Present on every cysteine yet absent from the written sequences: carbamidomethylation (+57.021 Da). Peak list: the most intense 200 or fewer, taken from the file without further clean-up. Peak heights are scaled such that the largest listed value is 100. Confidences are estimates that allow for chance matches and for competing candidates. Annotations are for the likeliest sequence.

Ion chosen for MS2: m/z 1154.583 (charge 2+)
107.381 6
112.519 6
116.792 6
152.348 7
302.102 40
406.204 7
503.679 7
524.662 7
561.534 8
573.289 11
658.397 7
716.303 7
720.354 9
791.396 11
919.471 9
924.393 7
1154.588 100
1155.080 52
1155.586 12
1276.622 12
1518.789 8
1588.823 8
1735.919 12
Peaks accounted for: 658.397 y_5, 1276.622 y_11, 1588.823 y_14, 1735.919 y_15, 573.289 b_5, 720.354 b_6, 791.396 b_7, 919.471 b_8, 1154.588 p++, 1155.080 p++ iso1, 1155.586 p++ iso2
Assignment: SKEEVFAQIDSSLSELLQER - good, 90%
Cleavages seen: 6 of 19; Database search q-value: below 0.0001; Order taken from the database: S1-V5, D10-E15, L16-R20

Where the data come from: Derived from Arabidopsis thaliana. The sample: strain: Columbia-0; genotype: wild type. Enzyme used for proteolysis: trypsin. Measured on Q Exactive HF (HCD).